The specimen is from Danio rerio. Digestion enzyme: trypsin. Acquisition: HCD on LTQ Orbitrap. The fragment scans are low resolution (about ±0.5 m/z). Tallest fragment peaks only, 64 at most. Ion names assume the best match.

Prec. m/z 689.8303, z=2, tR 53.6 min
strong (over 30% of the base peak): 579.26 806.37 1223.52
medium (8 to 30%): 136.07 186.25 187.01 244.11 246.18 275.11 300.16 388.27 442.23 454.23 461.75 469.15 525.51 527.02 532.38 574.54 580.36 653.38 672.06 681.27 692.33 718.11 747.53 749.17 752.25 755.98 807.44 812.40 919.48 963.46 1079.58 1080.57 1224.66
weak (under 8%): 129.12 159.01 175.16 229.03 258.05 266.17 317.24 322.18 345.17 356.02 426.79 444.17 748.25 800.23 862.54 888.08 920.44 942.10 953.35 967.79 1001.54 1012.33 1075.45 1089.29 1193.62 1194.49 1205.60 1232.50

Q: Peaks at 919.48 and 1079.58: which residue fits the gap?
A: Spacing 160.10 -> cysteine (C) with carbamidomethylation, residue mass 160.03.

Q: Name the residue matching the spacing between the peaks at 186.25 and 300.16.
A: They sit 113.91 apart, and that matches asparagine (N) (residue mass 114.04).

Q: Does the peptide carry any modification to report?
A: Yes, namely carbamidomethylation on C4.

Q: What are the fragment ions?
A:
y1 175.16
y5 579.26
y6 692.33
y7 806.37
y8 919.48
y9 1079.58
y10 1193.62
b2 186.25
b3 300.16
b7 800.23
b4-H2O 442.23
Y immonium 136.07
y5 M+1 580.36
y7 M+1 807.44
y8 M+1 920.44
y9 M+1 1080.57
y10 M+1 1194.49

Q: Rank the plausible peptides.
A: NANC(+57.02)INIPGSYR, 99%

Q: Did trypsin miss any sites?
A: No missed sites.

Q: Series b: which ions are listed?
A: b2, b3 and b7.

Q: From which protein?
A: Fibrillin-2b isoform X2 (fbn2b, A0AC58IF03), residues 1824 to 1835; it is shared, with other genes numbering 1.

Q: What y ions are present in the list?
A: y1, y5, y6, y7, y8, y9 and y10.